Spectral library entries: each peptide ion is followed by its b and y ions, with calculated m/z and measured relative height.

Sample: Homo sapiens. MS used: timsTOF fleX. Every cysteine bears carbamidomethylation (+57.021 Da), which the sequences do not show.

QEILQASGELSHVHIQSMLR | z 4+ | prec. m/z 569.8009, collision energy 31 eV
797.412 : 42 [y14^2+];
827.426 : 44 [b8];
884.477 : 48 [y7];
953.502 : 100 [y17^2+];
956.468 : 22 [b9];
983.545 : 20 [y8]

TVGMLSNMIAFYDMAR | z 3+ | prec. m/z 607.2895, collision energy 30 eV
655.287 : 16 [y5];
703.344 : 100 [b7];
834.385 : 16 [b8];
873.392 : 27 [y7];
986.476 : 58 [y8];
1018.506 : 34 [b10]

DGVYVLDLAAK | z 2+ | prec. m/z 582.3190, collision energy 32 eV
647.340 : 22 [b6];
762.367 : 20 [b7];
875.451 : 28 [b8];
892.514 : 100 [y8];
946.488 : 11 [b9];
991.582 : 24 [y9];
1017.525 : 28 [b10];
1048.604 : 4 [y10]

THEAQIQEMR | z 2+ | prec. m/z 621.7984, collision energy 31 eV
804.403 : 35 [y6];
875.440 : 23 [y7];
937.437 : 35 [b8];
1004.483 : 100 [y8];
1068.478 : 10 [b9]

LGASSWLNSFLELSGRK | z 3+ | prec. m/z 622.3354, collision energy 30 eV
876.457 : 66 [y16^2+];
949.547 : 100 [y8];
1036.579 : 69 [y9];
1063.521 : 78 [b10];
1150.621 : 59 [y10]

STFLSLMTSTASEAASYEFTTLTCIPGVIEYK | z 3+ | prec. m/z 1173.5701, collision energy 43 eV
918.529 : 100 [y8];
1069.523 : 26 [b10];
1078.560 : 36 [y9];
1082.038 : 54 [y19^2+]

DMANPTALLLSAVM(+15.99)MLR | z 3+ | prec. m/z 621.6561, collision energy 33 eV
814.376 : 29 [b8];
823.416 : 95 [y7];
874.467 : 83 [y16^2+];
927.460 : 100 [b9];
936.501 : 100 [y8];
1040.544 : 88 [b10];
1049.585 : 78 [y9]

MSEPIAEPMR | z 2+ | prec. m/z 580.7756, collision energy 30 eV
603.292 : 35 [y5];
629.296 : 21 [b6];
758.339 : 55 [b7];
942.471 : 63 [y8];
1029.503 : 100 [y9]

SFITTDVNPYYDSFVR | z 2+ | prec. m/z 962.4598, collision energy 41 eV
786.378 : 23 [y6];
878.425 : 9 [b8];
949.441 : 58 [y7];
975.478 : 7 [b9];
1046.494 : 100 [y8];
1138.542 : 43 [b10];
1160.537 : 33 [y9];
1475.680 : 15 [y12]